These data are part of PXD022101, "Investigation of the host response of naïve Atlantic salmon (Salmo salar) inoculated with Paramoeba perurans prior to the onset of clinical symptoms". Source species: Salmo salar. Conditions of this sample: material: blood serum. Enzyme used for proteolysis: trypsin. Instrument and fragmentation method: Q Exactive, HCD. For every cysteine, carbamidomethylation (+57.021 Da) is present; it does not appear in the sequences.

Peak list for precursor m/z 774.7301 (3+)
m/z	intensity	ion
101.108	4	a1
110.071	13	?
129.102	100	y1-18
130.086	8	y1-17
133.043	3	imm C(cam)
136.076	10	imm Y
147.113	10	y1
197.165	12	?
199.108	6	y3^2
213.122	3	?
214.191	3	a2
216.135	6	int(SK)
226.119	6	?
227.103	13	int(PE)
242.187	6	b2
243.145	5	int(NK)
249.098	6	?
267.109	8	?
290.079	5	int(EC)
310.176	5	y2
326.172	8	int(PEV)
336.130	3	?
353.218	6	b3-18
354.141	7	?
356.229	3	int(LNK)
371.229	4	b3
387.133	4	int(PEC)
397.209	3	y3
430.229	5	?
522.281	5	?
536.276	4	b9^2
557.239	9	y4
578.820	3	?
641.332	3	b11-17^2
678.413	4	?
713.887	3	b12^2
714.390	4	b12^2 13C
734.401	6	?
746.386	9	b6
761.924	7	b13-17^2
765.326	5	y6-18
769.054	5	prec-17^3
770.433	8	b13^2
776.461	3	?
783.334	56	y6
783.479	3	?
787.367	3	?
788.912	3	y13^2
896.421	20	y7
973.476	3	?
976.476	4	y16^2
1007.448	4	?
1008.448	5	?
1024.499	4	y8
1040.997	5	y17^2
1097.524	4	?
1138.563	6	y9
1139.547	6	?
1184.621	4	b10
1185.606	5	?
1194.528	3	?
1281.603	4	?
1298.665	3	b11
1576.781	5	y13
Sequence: KIECSKPEVLNKLPECSYK, almost certain
Modified residues: only the fixed ones; Formula: C101H168N26O32S2; Intensity explained: 76%; Bond coverage: 12 of 18; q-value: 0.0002; Species: Salmo salar